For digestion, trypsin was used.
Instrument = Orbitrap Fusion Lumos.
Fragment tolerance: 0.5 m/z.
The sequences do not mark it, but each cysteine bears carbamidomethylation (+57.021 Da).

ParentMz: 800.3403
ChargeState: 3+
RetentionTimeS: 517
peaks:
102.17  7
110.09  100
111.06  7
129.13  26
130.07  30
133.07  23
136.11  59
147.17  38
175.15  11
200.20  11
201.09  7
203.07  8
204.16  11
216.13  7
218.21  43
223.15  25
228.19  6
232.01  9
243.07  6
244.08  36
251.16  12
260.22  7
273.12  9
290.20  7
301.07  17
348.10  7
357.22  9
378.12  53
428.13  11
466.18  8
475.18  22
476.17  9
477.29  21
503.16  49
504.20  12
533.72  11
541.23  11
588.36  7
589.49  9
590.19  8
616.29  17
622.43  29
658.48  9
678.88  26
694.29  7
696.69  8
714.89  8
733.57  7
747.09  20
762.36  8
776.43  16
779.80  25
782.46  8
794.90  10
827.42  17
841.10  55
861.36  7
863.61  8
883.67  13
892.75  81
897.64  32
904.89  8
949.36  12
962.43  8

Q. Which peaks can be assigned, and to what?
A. 110.09 (H immonium) | 129.13 (y1-H2O) | 130.07 (y1-NH3) | 136.11 (Y immonium) | 147.17 (y1) | 175.15 (a2) | 200.20 (y2-H2O) | 203.07 (b2) | 218.21 (y2) | 348.10 (b3-H2O) | 378.12 (y3) | 475.18 (a4) | 477.29 (y4) | 503.16 (b4) | 504.20 (b4 M+1) | 616.29 (b5) | 678.88 (y16+++) | 747.09 (y12++) | 776.43 (b12++) | 841.10 (b13++) | 892.75 (y14++) | 897.64 (b14++) | 949.36 (y15++)

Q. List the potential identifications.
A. DSYHIMCRPCACELEVCAK
Reliability: 99%

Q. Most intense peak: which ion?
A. m/z 110.09, ion H immonium, the immonium ion of histidine.

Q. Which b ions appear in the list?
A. b2, b4, b5, b12, b13 and b14.